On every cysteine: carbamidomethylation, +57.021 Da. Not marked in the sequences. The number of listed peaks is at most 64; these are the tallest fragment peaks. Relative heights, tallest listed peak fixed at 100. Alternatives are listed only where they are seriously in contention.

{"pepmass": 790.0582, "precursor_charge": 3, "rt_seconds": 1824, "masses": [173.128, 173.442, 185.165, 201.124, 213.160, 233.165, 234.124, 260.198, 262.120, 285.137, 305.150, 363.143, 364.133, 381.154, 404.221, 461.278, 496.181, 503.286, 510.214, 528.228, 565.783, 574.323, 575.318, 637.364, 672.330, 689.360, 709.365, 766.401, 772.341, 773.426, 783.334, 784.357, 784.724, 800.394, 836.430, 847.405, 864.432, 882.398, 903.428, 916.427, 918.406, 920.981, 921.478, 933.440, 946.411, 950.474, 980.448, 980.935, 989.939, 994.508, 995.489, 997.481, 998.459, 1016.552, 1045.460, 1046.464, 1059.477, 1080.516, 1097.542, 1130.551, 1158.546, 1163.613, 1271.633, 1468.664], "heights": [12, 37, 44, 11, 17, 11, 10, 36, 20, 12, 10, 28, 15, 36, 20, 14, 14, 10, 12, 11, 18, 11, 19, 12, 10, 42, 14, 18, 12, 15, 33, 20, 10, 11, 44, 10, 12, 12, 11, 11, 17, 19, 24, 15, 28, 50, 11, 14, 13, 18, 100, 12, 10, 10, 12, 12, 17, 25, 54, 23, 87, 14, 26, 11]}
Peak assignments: 260.198 -> y2 +IK, 461.278 -> y4 +NS, 575.318 -> y5 +N, 689.360 -> y6 +N, 836.430 -> y7 +F, 950.474 -> y8 +N, 1097.542 -> y9 +F, 213.160 -> b2 +IV, 637.364 -> b6, 995.489 -> b9 +END, 1158.546 -> b10 +Y, 1271.633 -> b11 +I, 672.330 -> y6-NH3, 933.440 -> y8-NH3, 1080.516 -> y9-NH3, 185.165 -> a2, 1130.551 -> a10, 173.128 -> internal-SL-CO, 201.124 -> internal-SL, 234.124 -> internal-FN-CO, 262.120 -> internal-FN, 363.143 -> internal-HEN-H2O, 381.154 -> internal-HEN, 496.181 -> internal-HEND
Rank 1: IVSSLHENDYIFNFNNNSIK
Confidence: uncertain
Runners-up: IVSSLHENDYIFNFNNNSLK - uncertain

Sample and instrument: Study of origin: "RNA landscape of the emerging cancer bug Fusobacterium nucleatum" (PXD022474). The sample originates from Fusobacterium nucleatum subsp. nucleatum ATCC 23726. Digested with trypsin. Fragmentation: HCD; instrument: Orbitrap Fusion.